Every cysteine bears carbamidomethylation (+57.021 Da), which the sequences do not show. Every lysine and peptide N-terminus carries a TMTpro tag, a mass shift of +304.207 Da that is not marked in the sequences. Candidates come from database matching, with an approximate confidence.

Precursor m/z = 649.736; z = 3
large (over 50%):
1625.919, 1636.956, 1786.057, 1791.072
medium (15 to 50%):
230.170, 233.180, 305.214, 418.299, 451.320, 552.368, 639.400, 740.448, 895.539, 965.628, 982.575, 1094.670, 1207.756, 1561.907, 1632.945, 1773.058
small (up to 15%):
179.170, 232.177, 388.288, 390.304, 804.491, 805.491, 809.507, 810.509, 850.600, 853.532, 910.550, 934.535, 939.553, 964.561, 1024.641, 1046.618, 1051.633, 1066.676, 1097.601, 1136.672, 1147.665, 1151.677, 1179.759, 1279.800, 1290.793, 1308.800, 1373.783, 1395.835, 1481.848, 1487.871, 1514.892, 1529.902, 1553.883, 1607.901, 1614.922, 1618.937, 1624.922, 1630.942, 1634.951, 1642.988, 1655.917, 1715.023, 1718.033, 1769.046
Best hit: LKDELTSTK (almost certain)
Elemental formula: C68[13C]21H154N14[15N]6O26 | Backbone bonds with an ion: 8 of 8 | Protein match: Endoplasmic reticulum transmembrane protein (BCAP31, A0A9F2Q2P5) | Protein positions: 192-200 | Precursor neutral mass: 1946.186 Da
Matched peaks:
451.320: y1
552.368: y2
639.400: y3
740.448: y4
853.532: y5
982.575: y6
1097.601: y7
1529.902: y8
418.299: b1
850.600: b2
965.628: b3
1094.670: b4
1207.756: b5
1308.800: b6
1395.835: b7
964.561: y6-H2O
1290.793: b6-H2O
390.304: a1
1066.676: a4
1179.759: a5
305.214: whole tag

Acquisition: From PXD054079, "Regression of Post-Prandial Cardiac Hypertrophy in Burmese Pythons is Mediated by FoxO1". Origin (species): Python bivittatus. Recorded for this sample: material: heart ventricle tissue; mixed: pooled feeding timepoints (TMT multiplex). Digestion was done with trypsin. The instrument in this experiment was Q Exactive HF-X. The software merged each recognised isotope cluster into one peak at charge 1.